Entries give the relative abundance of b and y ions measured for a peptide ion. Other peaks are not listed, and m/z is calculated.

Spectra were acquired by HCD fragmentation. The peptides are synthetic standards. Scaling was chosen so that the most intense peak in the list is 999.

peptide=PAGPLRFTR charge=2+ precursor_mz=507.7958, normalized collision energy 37
(169.0972 689) = b2
(175.1190 999) = y1
(226.1186 379) = b3
(276.1666 103) = y2
(395.2401 138) = y6²⁺
(423.2350 276) = y3
(423.7509 379) = y7²⁺
(459.2694 379) = y8²⁺
(592.3566 103) = b6
(739.4250 34) = b7
(840.4727 172) = b8
(846.4944 138) = y7
(917.5316 138) = y8

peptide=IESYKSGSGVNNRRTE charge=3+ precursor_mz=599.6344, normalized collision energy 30
(148.0604 91) = y1
(243.1339 272) = b2
(330.1660 91) = b3
(444.7359 45) = y7²⁺
(545.2734 91) = y10²⁺
(588.7894 818) = y11²⁺
(652.8369 999) = y12²⁺
(734.3686 318) = y13²⁺
(777.8846 954) = y14²⁺
(825.4213 45) = b15²⁺
(842.4059 227) = y15²⁺

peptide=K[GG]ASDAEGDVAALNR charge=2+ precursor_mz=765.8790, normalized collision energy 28
(175.1190 70) = y1
(289.1619 110) = y2
(314.1823 400) = b2
(401.2143 140) = b3
(402.2459 130) = y3
(473.2831 210) = y4
(516.2413 120) = b4
(544.3202 230) = y5
(587.2784 130) = b5
(643.3886 240) = y6
(716.3210 150) = b6
(758.4155 80) = y7
(773.3424 30) = b7
(815.4370 470) = y8
(888.3694 70) = b8
(944.4796 360) = y9
(987.4378 70) = b9
(1015.5167 370) = y10
(1058.4749 70) = b10
(1129.5120 60) = b11
(1130.5437 270) = y11
(1217.5757 999) = y12
(1242.5961 30) = b12
(1288.6128 280) = y13

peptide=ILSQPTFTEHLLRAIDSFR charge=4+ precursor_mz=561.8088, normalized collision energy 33
(175.1190 20) = y1
(227.1754 110) = b2
(314.2074 10) = b3
(409.2194 150) = y3
(409.9034 10) = y10³⁺
(432.7379 10) = y7²⁺
(486.6002 10) = y12³⁺
(489.2800 20) = y8²⁺
(524.2463 20) = y4
(535.6230 30) = y13³⁺
(545.8220 30) = y9²⁺
(569.3055 30) = y14³⁺
(601.6564 450) = y15³⁺
(614.3515 100) = y10²⁺
(678.8727 60) = y11²⁺
(708.3675 10) = y6
(729.3966 170) = y12²⁺
(802.9308 260) = y13²⁺
(853.4547 220) = y14²⁺
(901.9810 999) = y15²⁺
(1009.5264 10) = y17²⁺

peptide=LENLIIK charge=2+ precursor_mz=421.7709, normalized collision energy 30
(147.1128 749) = y1
(243.1339 330) = b2
(260.1969 519) = y2
(357.1768 420) = b3
(373.2809 260) = y3
(470.2609 340) = b4
(486.3650 90) = y4
(600.4079 719) = y5
(729.4505 999) = y6

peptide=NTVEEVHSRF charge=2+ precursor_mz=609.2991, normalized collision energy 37
(166.0863 150) = y1
(216.0979 340) = b2
(315.1663 50) = b3
(322.1874 70) = y2
(323.1770 20) = y5²⁺
(409.2194 270) = y3
(444.2089 30) = b4
(452.2196 40) = y7²⁺
(546.2783 420) = y4
(645.3467 360) = y5
(774.3893 430) = y6
(903.4319 999) = y7
(1002.5003 490) = y8

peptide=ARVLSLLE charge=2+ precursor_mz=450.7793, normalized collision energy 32
(148.0604 480) = y1
(228.1455 20) = b2
(261.1445 150) = y2
(327.2139 10) = b3
(440.2980 40) = b4
(527.3300 250) = b5
(640.4141 999) = b6
(753.4981 310) = b7

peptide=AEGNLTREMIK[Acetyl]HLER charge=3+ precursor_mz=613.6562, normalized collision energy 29
(175.1190 40) = y1
(201.0870 130) = b2
(258.1085 20) = b3
(277.6559 40) = y4²⁺
(304.1616 20) = y2
(362.7086 50) = y5²⁺
(417.2456 40) = y3
(419.2507 20) = y6²⁺
(436.2170 20) = b8²⁺
(484.7709 10) = y7²⁺
(554.3045 110) = y4
(627.3428 20) = y9²⁺
(677.8666 150) = y10²⁺
(711.8616 20) = b12²⁺
(724.4100 90) = y5
(734.4086 130) = y11²⁺
(791.4301 100) = y12²⁺
(819.9409 999) = y13²⁺
(837.4941 30) = y6
(871.4268 20) = b8
(884.4622 160) = y14²⁺
(1002.4673 30) = b9
(1097.5771 10) = y8
(1115.5514 30) = b10
(1285.6569 20) = b11

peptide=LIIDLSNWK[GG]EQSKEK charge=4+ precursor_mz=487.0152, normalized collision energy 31
(147.1128 90) = y1
(227.1754 340) = b2
(276.1554 70) = y2
(392.8718 20) = y8³⁺
(404.2504 20) = y3
(455.2864 100) = b4
(491.2824 80) = y4
(495.7644 90) = y7²⁺
(573.6284 40) = y13³⁺
(588.8040 240) = y8²⁺
(619.3409 70) = y5
(645.8255 290) = y9²⁺
(689.3415 549) = y10²⁺
(745.8835 549) = y11²⁺
(748.3835 140) = y6
(803.3970 999) = y12²⁺
(859.9390 130) = y13²⁺
(990.5214 120) = y7
(1176.6007 30) = y8

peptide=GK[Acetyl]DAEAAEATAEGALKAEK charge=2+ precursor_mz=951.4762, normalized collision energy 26
(147.1128 90) = y1
(228.1343 350) = b2
(276.1554 70) = y2
(343.1612 410) = b3
(347.1925 360) = y3
(414.1983 350) = b4
(475.2875 280) = y4
(543.2409 250) = b5
(614.2780 250) = b6
(680.3594 90) = y14²⁺
(685.3151 330) = b7
(716.4301 440) = y7
(744.8807 80) = y15²⁺
(780.3992 490) = y16²⁺
(814.3577 320) = b8
(837.9127 490) = y17²⁺
(845.4727 280) = y8
(885.3948 230) = b9
(916.5098 390) = y9
(922.9655 100) = y18²⁺
(1017.5575 649) = y10
(1088.5946 699) = y11
(1186.5222 80) = b12
(1217.6372 839) = y12
(1288.6743 999) = y13
(1314.5808 90) = b14
(1359.7114 869) = y14
(1488.7540 360) = y15

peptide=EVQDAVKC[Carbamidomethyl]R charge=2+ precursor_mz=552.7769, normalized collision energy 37
(175.1190 200) = y1
(229.1183 140) = b2
(281.6601 60) = y4²⁺
(317.1787 120) = y5²⁺
(335.1496 340) = y2
(357.1768 30) = b3
(374.6922 100) = y6²⁺
(438.7214 200) = y7²⁺
(463.2446 729) = y3
(472.2038 30) = b4
(488.2556 120) = y8²⁺
(543.2409 20) = b5
(562.3130 490) = y4
(633.3501 869) = y5
(748.3770 999) = y6
(876.4356 769) = y7
(975.5040 20) = y8

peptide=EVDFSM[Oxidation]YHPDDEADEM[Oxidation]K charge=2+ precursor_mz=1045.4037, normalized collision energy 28
(147.1128 70) = y1
(229.1183 20) = b2
(294.1482 280) = y2
(344.1452 80) = b3
(423.1908 210) = y3
(491.2137 20) = b4
(538.2177 110) = y4
(601.7352 30) = y10²⁺
(609.2549 140) = y5
(725.2811 60) = b6
(738.2974 180) = y6
(756.7845 60) = y12²⁺
(800.3005 120) = y13²⁺
(853.3244 110) = y7
(873.8347 519) = y14²⁺
(888.3444 110) = b7
(898.8333 30) = b15²⁺
(931.3482 340) = y15²⁺
(968.3513 60) = y8
(980.8824 30) = y16²⁺
(1025.4033 649) = b8
(1065.4041 999) = y9
(1202.4630 270) = y10
(1237.4830 70) = b10
(1352.5100 100) = b11
(1365.5264 80) = y11
(1667.6166 60) = b14